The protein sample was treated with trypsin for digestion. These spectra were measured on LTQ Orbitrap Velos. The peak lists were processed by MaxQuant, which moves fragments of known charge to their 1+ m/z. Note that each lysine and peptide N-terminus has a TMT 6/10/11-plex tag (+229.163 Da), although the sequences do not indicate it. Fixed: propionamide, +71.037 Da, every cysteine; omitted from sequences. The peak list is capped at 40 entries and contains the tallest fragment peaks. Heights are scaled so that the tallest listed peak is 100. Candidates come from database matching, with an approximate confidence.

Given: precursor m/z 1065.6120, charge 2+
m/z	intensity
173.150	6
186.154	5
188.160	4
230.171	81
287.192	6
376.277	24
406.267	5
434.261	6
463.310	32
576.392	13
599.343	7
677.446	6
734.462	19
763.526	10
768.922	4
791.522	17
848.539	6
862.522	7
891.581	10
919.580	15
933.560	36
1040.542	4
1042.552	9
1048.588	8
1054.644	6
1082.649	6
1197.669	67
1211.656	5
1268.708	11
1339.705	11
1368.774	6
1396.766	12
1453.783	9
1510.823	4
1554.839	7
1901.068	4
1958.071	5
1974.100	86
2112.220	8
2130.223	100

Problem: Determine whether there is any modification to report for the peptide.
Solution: No, there is none to report.

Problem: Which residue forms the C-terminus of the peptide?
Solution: Lysine (K)

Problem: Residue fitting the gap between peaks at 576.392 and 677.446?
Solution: Gap: 101.054 | Match: threonine (T) | Residue mass: 101.048

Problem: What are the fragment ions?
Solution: cleaved tag (230.171), b1 (287.192), y1 (376.277), a2 (406.267), b2 (434.261), y2 (463.310), y3 (576.392), b7^2+ (599.343), y4 (677.446), y5 (734.462), a3 (763.526), b11-H2O^2+ (768.922), b3 (791.522), b4 (848.539), y6 (862.522), a5 (891.581), b5 (919.580), y7 (933.560), y8 (1048.588), a6 (1054.644), b6 (1082.649), b7 (1197.669), y9 (1211.656), b8 (1268.708), y11 (1339.705), a9 (1368.774), b9 (1396.766), b10 (1453.783), b11 (1554.839), p (2130.223)

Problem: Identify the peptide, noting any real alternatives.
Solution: GFKGAYDAQGTLSK [very high]

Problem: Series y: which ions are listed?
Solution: y1, y2, y3, y4, y5, y6, y7, y8, y9 and y11.

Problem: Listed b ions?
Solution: b1, b2, b3, b4, b5, b6, b7, b8, b9, b10 and b11.

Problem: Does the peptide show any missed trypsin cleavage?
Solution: It contains 1, located after K3.

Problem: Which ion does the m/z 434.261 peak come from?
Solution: The peak at m/z 434.261 is b2: the first 2 residues (GF), charge 1+.